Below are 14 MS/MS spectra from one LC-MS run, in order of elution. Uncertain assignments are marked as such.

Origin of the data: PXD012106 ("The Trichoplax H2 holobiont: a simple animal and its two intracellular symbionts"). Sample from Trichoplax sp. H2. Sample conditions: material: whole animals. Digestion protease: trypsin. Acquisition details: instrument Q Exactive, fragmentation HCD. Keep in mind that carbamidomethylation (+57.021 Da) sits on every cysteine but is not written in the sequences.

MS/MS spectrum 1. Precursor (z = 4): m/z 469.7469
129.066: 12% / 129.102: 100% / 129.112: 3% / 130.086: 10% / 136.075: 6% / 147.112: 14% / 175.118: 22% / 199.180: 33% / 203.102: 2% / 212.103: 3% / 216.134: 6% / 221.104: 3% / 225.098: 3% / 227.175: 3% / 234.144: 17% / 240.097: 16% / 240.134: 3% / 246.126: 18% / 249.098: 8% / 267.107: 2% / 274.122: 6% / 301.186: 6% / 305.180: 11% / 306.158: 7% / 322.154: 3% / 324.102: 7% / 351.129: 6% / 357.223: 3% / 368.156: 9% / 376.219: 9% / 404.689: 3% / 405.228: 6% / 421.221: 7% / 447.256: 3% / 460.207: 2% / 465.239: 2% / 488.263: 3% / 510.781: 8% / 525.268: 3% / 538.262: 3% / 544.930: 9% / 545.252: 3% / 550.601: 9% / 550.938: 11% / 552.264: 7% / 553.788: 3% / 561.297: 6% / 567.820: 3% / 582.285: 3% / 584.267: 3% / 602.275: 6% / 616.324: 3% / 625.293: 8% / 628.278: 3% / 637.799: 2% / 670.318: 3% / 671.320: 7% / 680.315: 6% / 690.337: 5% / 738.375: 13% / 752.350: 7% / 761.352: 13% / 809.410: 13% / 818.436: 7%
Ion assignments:
147.11,y1 +K
234.14,y2 +S
305.18,y3 +A
376.22,y4 +A
447.26,y5 +A
561.30,y6 +N
690.34,y7 +E
818.44,y8 +K
582.29,y11++ +DTE
761.35,y14++ +TEQ
550.60,y15+++ +K
227.18,b2 +LI
129.10,y1-H2O
130.09,y1-NH3
216.13,y2-H2O
637.80,y12-NH3++
752.35,y14-H2O++
199.18,a2
465.24,p-H2O++++
550.94,y15+++ 13C
Sequence: LIKTEQDTEKENAAASK
ID confidence: 0.99
Other contenders: none

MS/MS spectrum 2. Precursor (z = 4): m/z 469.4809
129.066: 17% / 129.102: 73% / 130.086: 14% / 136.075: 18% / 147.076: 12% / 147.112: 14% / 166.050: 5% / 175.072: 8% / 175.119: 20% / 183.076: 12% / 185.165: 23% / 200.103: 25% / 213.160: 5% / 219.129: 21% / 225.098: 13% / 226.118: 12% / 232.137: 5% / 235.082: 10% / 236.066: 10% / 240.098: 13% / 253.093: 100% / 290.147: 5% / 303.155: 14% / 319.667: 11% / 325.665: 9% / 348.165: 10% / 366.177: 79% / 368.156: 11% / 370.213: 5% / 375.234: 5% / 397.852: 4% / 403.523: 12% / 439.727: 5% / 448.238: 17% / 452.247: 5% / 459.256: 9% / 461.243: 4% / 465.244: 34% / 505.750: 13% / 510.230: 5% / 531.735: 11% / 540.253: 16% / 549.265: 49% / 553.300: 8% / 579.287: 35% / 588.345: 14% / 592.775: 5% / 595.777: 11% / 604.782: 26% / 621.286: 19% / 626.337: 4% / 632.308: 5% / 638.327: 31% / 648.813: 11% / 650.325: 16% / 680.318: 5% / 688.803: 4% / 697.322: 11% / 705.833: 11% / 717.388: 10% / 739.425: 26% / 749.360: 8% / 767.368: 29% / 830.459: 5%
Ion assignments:
147.11,y1 +K
638.33,y5
319.67,y5++
767.37,y6 +E
448.24,y7++ +K
505.75,y8++ +D
549.27,y9++ +S
648.81,y11++ +AQ
705.83,y12++ +N
253.09,b2 +DH
366.18,b3 +L
465.24,b4 +V
579.29,b5 +N
290.15,b5++
650.33,b6 +A
325.67,b6++
129.10,y1-H2O
130.09,y1-NH3
749.36,y6-H2O
540.25,y9-H2O++
604.78,y10-NH3++
697.32,y12-NH3++
235.08,b2-H2O
348.17,b3-H2O
225.10,a2
185.17,internal LV-CO
200.10,internal AQ
213.16,internal LV
136.08,Y immonium
Sequence: DHLVNAQSDKEGYRDK
ID confidence: 0.99
Other contenders: none

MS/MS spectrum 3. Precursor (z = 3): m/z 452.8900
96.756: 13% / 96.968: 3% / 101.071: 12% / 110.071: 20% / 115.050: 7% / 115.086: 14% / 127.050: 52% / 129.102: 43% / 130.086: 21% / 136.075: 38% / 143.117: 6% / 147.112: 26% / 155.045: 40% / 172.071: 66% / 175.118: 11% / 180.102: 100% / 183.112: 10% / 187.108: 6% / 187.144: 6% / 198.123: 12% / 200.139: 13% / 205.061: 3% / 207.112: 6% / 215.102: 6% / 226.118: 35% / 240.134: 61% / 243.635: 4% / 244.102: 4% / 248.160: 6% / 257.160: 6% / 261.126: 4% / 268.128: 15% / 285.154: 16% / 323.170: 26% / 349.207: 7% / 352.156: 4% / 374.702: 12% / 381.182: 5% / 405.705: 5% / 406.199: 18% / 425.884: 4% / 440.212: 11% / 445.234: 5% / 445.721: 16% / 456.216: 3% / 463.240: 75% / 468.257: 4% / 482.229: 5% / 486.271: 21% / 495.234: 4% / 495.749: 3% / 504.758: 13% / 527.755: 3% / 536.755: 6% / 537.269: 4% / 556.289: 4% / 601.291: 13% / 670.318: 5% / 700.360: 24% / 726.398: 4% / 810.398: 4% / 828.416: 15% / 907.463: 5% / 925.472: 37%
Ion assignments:
147.11,y1 +K
248.16,y2 +T
349.21,y3 +T
486.27,y4 +H
243.64,y4++
601.29,y5 +D
700.36,y6 +V
828.42,y7 +Q
925.47,y8 +P
463.24,y8++
536.76,y9++ +M(+15.99)
172.07,b2 +GN
285.15,b3 +I
129.10,y1-H2O
130.09,y1-NH3
468.26,y4-H2O
405.71,y7-H2O++
406.20,y7-NH3++
907.46,y8-H2O
504.76,y9-CH4SO++
527.76,y9-H2O++
155.05,b2-NH3
268.13,b3-NH3
257.16,a3
187.11,internal VD-CO
198.12,internal PQ-CO
215.10,internal VD
226.12,internal PQ
261.13,internal IM(+15.99)
440.21,internal PQVD
101.07,Q immonium
110.07,H immonium
Sequence: GNIM(+15.99)PQVDHTTK
ID confidence: 0.99
Other contenders: none

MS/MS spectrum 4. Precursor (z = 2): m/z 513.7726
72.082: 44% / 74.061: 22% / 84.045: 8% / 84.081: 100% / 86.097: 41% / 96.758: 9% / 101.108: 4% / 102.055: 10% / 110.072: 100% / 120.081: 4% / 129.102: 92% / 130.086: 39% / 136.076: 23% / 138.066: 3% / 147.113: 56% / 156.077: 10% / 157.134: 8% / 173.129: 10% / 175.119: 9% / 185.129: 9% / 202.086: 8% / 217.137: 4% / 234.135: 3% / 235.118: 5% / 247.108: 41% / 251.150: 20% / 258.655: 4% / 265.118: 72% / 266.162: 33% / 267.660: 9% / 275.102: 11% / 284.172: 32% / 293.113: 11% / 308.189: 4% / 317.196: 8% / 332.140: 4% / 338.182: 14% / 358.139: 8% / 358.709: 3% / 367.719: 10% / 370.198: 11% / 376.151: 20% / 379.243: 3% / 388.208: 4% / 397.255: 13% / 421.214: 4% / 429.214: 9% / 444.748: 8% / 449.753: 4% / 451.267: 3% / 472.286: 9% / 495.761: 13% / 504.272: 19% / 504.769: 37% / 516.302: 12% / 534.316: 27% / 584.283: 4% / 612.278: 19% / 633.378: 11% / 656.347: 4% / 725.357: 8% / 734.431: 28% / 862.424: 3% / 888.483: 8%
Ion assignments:
147.11,y1 +K
284.17,y2 +H
397.26,y3 +L
534.32,y4 +H
267.66,y4++
633.38,y5 +V
317.20,y5++
734.43,y6 +T
367.72,y6++
293.11,b2 +EY
129.10,y1-H2O
130.09,y1-NH3
266.16,y2-H2O
379.24,y3-H2O
516.30,y4-H2O
358.71,y6-H2O++
275.10,b2-H2O
376.15,b3-H2O
612.28,b5-H2O
725.36,b6-H2O
862.42,b7-H2O
102.06,a1
265.12,a2
504.77,p-H2O++
251.15,internal HL
338.18,internal TVH
388.21,internal HLH
451.27,internal TVHL
72.08,V immonium
74.06,T immonium
84.05,E-H2O immonium
84.08,K-NH3 immonium
86.10,L/I immonium
101.11,K immonium
110.07,H immonium
136.08,Y immonium
Sequence: EYTVHLHK
ID confidence: 0.99
Other contenders: none

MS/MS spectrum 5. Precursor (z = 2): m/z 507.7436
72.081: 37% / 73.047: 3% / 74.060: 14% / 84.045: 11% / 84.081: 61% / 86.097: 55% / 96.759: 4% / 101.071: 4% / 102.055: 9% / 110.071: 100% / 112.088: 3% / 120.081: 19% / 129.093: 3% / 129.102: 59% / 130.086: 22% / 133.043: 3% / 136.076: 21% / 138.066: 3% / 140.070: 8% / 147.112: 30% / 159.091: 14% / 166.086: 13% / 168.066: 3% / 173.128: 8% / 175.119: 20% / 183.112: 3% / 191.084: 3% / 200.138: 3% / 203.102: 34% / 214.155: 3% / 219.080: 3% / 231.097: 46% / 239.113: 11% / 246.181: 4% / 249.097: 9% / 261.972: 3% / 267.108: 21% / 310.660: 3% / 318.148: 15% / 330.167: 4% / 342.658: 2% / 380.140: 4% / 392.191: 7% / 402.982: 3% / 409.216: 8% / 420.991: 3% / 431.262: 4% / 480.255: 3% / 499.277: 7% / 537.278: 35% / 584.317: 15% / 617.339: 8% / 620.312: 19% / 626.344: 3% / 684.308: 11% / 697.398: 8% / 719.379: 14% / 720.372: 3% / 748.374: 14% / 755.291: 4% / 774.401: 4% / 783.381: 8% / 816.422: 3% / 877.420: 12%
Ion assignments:
147.11,y1 +K
431.26,y5
617.34,y6 +W
748.37,y7 +M
877.42,y8 +E
267.11,b2 +HE
755.29,b7
129.10,y1-H2O
130.09,y1-NH3
249.10,b2-H2O
380.14,b3-H2O
239.11,a2
84.05,E-H2O immonium
84.08,K-NH3 immonium
86.10,L/I immonium
102.06,E immonium
110.07,H immonium
159.09,W immonium
Sequence: HEMWGGGLK
ID confidence: 0.99
Other contenders: none
Likely also present: TEVM(+15.99)GASFR, charge 2, m/z 507.24; its peaks: y1 175.12, b2 231.10, b3 330.17, y3 409.22, y4 480.26, y5 537.28, y6 684.31, y7 783.38

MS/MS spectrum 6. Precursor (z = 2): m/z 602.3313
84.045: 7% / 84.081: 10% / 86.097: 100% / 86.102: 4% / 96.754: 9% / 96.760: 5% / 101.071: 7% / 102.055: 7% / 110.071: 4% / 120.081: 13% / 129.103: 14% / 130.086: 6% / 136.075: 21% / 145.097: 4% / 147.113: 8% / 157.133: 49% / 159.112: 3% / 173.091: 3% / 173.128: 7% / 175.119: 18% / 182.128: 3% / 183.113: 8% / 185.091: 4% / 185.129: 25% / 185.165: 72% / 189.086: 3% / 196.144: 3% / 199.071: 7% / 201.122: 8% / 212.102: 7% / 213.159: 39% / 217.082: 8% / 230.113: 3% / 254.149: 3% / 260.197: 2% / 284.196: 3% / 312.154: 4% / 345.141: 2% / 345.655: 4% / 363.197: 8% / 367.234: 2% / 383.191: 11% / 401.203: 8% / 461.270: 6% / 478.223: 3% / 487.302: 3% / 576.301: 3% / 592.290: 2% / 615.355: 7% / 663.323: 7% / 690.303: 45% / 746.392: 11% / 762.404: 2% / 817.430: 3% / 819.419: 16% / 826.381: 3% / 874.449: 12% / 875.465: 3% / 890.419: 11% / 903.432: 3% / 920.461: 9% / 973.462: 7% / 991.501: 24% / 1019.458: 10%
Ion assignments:
147.11,y1 +K
260.20,y2 +I
461.27,y4 +NS
576.30,y5 +D
762.40,y7 +SV
819.42,y8 +G
920.46,y9 +T
991.50,y10 +A
213.16,b2 +LV
284.20,b3 +A
129.10,y1-H2O
130.09,y1-NH3
401.20,y8-H2O++
903.43,y9-NH3
367.23,b4-H2O
185.17,a2
145.10,internal AT-CO
173.09,internal AT
173.13,internal SI-CO
183.11,internal SI-H2O
201.12,internal SI
212.10,internal ATG-H2O
230.11,internal ATG
84.08,K-NH3 immonium
86.10,L/I immonium
Sequence: LVATGSVDNSIK
ID confidence: 0.99
Other contenders: none
Likely also present: AIESLPDDSTR, charge 2, m/z 602.29; its peaks: y1 175.12, b2 185.13, y3 363.20, y4 478.22, y6 690.30, y8 890.42, y9 1019.46

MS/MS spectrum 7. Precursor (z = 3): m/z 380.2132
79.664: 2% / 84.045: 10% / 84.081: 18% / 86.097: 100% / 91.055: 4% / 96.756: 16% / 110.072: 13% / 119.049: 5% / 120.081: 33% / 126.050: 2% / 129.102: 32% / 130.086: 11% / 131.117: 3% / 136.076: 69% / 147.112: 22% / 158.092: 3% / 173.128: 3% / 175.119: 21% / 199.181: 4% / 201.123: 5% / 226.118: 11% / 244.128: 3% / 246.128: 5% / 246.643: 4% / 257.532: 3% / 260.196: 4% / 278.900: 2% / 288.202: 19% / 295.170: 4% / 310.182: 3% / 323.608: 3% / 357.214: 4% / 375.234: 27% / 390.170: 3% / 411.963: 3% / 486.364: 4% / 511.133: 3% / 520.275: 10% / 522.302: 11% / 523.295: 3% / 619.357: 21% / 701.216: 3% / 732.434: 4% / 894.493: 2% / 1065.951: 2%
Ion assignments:
175.12,y1 +R
288.20,y2 +I
375.23,y3 +S
522.30,y4 +F
619.36,y5 +P
310.18,y5++
732.43,y6 +L
520.28,b4
158.09,y1-NH3
390.17,b3-NH3
173.13,internal SI-CO
201.12,internal SI
244.13,internal DK
357.21,internal DKL
84.08,K-NH3 immonium
86.10,L/I immonium
120.08,F immonium
136.08,Y immonium
Sequence: YDKLPFSIR
ID confidence: 0.99
Other contenders: none

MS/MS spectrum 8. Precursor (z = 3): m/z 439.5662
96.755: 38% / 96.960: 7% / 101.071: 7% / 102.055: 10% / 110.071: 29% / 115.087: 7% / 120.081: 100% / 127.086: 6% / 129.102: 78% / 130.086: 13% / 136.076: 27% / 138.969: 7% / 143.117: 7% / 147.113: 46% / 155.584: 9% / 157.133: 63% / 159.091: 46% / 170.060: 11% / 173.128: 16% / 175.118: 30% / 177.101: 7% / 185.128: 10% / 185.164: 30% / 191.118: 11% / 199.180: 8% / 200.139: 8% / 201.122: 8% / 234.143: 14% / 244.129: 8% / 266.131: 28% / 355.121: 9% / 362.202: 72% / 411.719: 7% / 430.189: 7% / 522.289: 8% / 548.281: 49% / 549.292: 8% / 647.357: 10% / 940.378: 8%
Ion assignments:
147.11,y1 +K
234.14,y2 +S
362.20,y4 +GA
548.28,y5 +W
647.36,y6 +V
185.13,b2 +AI
129.10,y1-H2O
130.09,y1-NH3
266.13,y5-NH3++
157.13,a2
102.06,E immonium
159.09,W immonium
Sequence: AIEADGLVWGASK
ID confidence: 0.99
Other contenders: none

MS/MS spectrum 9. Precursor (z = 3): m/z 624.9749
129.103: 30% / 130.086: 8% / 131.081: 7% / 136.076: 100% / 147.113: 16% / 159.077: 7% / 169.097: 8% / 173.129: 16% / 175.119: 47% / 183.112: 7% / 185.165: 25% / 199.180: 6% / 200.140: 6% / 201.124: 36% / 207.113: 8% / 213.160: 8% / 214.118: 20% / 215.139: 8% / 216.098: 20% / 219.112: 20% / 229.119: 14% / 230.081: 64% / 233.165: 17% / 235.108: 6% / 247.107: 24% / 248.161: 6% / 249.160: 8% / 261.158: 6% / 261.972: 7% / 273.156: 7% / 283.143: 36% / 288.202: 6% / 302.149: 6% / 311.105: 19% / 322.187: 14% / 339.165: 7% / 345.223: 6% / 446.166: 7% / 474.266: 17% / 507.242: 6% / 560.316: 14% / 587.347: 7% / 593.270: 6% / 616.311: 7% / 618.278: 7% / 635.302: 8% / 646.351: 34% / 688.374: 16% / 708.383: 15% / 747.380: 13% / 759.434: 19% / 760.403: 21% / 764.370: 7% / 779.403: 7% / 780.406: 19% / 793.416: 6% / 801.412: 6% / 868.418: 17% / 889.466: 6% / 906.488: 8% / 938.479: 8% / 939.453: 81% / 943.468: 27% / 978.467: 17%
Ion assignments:
175.12,y1 +R
288.20,y2 +I
345.22,y3 +G
474.27,y4 +E
587.35,y5 +I
747.38,y6 +C
216.10,b2 +SQ
Sequence: SQLGLPASENECIEGIR
ID confidence: 0.90
Other contenders: none

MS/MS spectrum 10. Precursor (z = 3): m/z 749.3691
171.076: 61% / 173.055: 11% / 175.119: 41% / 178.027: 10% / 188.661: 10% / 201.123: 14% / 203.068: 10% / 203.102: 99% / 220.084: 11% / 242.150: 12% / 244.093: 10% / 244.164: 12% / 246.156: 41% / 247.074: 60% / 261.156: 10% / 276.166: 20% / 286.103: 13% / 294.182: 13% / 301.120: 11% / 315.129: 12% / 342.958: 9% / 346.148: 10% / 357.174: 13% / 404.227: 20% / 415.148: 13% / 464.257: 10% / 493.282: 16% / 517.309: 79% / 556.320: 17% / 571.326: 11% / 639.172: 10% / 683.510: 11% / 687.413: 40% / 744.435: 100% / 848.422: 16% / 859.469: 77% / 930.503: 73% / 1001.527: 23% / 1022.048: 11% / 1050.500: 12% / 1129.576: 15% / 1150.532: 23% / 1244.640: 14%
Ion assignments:
175.12,y1 +R
276.17,y2 +T
404.23,y3 +Q
517.31,y4 +L
687.41,y6 +GI
744.44,y7 +G
859.47,y8 +D
930.50,y9 +A
1001.53,y10 +A
1129.58,y12 +GA
1244.64,y13 +D
203.07,b2 +DS
286.10,b3-H2O
415.15,b4-H2O
173.06,internal DG
242.15,internal LQ
244.09,internal DGA
315.13,internal DGAA
357.17,internal ELN
Sequence: DSTELNASAIDGAAADGGILQTR
ID confidence: 0.99
Other contenders: none

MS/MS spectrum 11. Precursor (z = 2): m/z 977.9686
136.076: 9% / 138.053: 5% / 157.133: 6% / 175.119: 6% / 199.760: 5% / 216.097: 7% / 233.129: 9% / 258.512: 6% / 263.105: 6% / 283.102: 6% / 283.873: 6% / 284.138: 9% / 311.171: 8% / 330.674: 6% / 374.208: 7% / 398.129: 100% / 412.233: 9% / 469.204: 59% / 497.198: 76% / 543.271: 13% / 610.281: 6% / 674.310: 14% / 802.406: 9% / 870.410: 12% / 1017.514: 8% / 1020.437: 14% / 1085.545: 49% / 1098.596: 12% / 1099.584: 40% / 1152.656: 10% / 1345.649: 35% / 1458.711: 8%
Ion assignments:
674.31,y6
802.41,y7 +K
1085.55,y9 +PW
543.27,y9++
1345.65,y11 +PY
283.10,b3 +(-17.03)-QGN
398.13,b4 +D
497.20,b5 +V
610.28,b6 +L
870.41,b8 +PY
469.20,a5
216.10,internal QS
284.14,internal PW
374.21,internal LPY
412.23,internal PWK
136.08,Y immonium
Sequence: (-17.03)-QGNDVLPYPWKPTQSQN
ID confidence: 0.90
Other contenders: none

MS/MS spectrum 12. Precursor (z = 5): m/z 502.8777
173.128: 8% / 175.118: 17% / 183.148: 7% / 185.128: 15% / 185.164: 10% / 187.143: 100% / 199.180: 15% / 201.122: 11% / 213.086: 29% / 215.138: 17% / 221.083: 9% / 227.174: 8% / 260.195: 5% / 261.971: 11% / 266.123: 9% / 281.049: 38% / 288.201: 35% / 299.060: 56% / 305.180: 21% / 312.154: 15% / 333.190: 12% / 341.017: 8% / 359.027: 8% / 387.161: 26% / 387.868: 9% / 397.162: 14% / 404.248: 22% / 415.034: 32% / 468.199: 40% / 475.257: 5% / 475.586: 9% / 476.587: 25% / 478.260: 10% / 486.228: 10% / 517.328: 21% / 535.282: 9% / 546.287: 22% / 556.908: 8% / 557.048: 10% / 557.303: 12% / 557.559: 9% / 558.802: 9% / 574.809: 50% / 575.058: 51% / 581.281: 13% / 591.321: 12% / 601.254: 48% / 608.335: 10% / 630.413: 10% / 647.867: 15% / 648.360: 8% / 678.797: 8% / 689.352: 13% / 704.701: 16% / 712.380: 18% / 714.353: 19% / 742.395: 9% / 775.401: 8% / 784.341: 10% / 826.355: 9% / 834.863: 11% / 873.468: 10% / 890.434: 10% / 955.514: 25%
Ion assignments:
175.12,y1 +R
288.20,y2 +I
546.29,y4 +EE
955.51,y8
478.26,y8++
712.38,y12++
475.26,y12+++
704.70,y17+++
742.40,y18+++ +L
215.14,b2 +TL
476.59,b12+++
187.14,a2
Sequence: TLALFRPCKPNEKPQAIEEIR
ID confidence: 0.90
Other contenders: none

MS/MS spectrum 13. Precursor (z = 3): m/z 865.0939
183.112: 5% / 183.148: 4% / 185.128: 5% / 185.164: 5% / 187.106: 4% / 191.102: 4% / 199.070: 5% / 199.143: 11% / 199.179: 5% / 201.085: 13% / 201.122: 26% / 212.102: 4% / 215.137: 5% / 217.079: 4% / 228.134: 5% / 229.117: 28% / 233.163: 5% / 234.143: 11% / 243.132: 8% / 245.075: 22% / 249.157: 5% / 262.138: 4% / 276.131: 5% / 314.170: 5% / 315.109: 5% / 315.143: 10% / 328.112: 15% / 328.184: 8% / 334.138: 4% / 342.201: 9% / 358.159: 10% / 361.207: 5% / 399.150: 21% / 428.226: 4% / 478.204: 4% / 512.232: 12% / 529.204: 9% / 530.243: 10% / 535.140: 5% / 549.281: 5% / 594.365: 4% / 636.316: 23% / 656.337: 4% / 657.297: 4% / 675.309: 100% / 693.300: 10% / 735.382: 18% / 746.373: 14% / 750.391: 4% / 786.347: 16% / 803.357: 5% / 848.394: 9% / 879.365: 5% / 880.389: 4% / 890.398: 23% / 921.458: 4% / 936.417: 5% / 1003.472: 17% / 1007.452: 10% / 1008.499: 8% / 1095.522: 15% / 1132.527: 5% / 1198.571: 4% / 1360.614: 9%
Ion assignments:
234.14,y2 +SK
549.28,y5 +SLD
636.32,y6 +S
735.38,y7 +V
921.46,y8 +W
1008.50,y9 +S
1095.52,y10 +S
199.14,b2 +VV
314.17,b3 +D
Sequence: VVDELNLHSYTNLSSWVSSLDSK
ID confidence: 0.90
Other contenders: none

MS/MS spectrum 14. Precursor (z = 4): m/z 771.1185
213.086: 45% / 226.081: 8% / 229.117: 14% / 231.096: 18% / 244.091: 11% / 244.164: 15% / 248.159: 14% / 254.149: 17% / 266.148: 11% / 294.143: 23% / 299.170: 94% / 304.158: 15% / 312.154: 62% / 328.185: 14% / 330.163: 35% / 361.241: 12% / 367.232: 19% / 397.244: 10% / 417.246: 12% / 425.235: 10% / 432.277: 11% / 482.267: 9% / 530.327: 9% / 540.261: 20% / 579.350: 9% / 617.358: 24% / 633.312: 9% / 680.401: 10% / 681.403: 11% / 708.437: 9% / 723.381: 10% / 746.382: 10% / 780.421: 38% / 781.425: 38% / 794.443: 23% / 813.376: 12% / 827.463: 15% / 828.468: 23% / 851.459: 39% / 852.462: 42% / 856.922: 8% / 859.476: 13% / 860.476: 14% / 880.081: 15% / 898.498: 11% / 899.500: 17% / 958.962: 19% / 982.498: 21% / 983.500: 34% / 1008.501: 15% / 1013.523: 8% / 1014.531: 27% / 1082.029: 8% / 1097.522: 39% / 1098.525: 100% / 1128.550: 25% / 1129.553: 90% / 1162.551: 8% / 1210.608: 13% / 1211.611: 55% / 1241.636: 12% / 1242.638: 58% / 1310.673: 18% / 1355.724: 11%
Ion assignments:
266.15,y4++
958.96,y17++
1008.50,y18++ +V
1082.03,y19++ +F
813.38,y21+++ +DC
880.08,y23+++ +SL
Sequence: LSNESLDCFVTELDKVEQDAAEGEARR
ID confidence: 0.60
Other contenders: none
Likely also present: ETVIDMAYSLIER, charge 2, m/z 770.38; its peaks: b2 231.10, y2 304.16, b3 330.16, y3 417.25, y4 530.33, y5 617.36, y6 780.42, y7 851.46, y8 982.50, y9 1097.52, y10 1210.61